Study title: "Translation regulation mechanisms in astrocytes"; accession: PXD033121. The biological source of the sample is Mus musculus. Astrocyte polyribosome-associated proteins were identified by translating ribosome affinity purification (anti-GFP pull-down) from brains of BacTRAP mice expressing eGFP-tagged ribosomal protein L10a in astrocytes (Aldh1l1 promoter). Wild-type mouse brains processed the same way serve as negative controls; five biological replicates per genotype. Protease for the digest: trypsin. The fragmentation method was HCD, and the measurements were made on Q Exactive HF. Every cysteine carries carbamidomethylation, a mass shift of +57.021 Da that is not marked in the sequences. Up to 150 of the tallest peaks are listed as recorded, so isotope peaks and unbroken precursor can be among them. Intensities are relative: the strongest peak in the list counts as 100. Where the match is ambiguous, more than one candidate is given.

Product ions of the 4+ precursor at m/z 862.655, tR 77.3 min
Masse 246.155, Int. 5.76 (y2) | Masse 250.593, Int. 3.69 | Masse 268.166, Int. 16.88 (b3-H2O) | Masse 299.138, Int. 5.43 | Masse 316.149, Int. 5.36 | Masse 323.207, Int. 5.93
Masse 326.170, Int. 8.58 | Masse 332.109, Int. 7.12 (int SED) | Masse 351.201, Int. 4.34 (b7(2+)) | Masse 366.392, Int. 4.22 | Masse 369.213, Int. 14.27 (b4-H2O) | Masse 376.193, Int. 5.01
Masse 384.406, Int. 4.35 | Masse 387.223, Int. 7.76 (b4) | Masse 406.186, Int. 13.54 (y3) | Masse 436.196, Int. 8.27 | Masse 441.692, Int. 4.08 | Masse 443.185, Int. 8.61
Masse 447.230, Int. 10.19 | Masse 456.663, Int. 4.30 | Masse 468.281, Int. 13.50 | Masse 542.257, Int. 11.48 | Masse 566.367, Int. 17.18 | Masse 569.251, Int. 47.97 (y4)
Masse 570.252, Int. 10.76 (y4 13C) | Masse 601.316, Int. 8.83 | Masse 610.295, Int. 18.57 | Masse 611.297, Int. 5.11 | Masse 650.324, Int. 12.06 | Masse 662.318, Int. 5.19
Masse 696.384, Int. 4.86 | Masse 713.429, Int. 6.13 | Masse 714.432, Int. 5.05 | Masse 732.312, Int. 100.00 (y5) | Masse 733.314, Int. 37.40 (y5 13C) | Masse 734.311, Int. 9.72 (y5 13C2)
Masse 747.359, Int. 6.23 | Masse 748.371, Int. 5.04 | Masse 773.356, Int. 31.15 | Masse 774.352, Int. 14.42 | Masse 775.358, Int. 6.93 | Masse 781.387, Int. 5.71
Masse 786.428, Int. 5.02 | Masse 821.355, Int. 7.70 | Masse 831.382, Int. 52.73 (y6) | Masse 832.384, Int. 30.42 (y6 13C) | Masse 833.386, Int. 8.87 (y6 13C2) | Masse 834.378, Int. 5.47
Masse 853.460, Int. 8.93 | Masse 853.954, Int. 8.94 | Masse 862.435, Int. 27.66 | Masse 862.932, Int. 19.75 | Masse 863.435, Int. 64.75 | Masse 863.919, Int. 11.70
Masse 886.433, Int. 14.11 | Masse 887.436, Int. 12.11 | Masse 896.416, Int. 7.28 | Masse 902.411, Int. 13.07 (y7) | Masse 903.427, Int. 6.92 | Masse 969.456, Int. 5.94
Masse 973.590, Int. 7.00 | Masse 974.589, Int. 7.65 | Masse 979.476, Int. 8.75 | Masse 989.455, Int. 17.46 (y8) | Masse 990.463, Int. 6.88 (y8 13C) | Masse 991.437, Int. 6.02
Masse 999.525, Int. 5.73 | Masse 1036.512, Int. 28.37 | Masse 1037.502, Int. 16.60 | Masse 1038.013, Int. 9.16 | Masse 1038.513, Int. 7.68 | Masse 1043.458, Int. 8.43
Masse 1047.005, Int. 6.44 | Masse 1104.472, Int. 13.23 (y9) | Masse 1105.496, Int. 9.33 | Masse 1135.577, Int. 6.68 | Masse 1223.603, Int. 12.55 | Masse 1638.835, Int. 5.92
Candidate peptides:
1) ATLTADKSSSTAYMELRSLTSEDSAVYYCAR - fairly confident
Modified residues: only the fixed ones | Elemental formula: C145H231N39O54S2 | Backbone bonds with an ion: 10 of 30 | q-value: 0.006 | Order not shown by the fragments: A1-T4, A5-K7, S8-E22, A30-R31